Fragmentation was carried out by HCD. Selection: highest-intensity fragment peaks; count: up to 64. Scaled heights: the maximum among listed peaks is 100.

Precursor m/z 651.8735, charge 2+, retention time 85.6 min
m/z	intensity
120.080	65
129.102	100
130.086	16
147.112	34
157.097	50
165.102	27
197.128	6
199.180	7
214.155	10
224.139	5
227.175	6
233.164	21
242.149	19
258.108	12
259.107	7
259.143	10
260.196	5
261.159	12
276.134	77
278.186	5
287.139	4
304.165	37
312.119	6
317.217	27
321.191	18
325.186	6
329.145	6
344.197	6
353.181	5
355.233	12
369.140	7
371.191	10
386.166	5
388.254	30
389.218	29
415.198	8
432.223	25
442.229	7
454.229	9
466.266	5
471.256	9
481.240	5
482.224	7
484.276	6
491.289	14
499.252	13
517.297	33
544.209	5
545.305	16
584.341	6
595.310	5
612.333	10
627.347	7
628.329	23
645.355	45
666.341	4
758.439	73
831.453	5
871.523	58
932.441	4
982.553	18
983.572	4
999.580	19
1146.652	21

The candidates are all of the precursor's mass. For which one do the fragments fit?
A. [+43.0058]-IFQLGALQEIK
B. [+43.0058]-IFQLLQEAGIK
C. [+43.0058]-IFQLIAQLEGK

The answer is [+43.0058]-IFQLLQEAGIK, option B.

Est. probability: 99%
Ions assigned: F immonium 120.08, a1 129.10, y1-NH3 130.09, y1 147.11, b1 157.10, internal-LL-CO 199.18, internal-QL-CO 214.16, internal-LL 227.18, internal-QL 242.15, internal-QE 258.11, y2 260.20, internal-FQ 276.13, b2 304.17, y3 317.22, internal-QEA 329.15, internal-LQE-H2O 353.18, internal-QLL 355.23, internal-LQE 371.19, internal-QEAG 386.17, y4 388.25, internal-FQL 389.22, b3-NH3 415.20, b3 432.22, internal-LQEA 442.23, internal-LLQE 484.28, y9-H2O 2+ 491.29, y5 517.30, b4 545.31, y6-H2O 627.35, y6-NH3 628.33, y6 645.36, y7 758.44, y8 871.52, y9-NH3 982.55, y9 999.58, y10 1146.65